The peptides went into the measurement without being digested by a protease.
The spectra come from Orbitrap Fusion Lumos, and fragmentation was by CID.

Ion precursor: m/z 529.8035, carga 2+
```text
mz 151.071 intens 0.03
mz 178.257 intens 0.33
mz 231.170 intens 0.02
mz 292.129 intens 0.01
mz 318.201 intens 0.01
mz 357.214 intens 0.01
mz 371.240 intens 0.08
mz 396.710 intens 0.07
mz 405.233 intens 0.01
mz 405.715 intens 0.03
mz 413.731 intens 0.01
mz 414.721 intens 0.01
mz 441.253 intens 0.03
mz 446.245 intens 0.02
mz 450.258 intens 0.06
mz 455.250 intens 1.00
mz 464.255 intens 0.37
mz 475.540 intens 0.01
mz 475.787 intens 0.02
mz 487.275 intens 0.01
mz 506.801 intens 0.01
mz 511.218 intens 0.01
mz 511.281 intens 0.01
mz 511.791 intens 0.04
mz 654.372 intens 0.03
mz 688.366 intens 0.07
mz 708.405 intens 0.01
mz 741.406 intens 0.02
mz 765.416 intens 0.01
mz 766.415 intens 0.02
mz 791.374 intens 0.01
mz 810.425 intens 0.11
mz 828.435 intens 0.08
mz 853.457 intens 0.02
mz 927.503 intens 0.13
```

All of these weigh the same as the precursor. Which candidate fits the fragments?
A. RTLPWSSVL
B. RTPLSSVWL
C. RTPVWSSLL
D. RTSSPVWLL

A fits best. Matched b and y ions by option: 11 for A, 2 for B, 2 for C and 2 for D.

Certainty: almost certain
Assignments: y2 at 231.170 | y3 at 318.201 | y4 at 405.233 | y6 at 688.366 | b3 at 371.240 | b5 at 654.372 | b6 at 741.406 | b7 at 828.435 | b7(2+) at 414.721 | b8 at 927.503 | b8(2+) at 464.255 | b7-18 at 810.425 | b7-18(2+) at 405.715 | b8-18(2+) at 455.250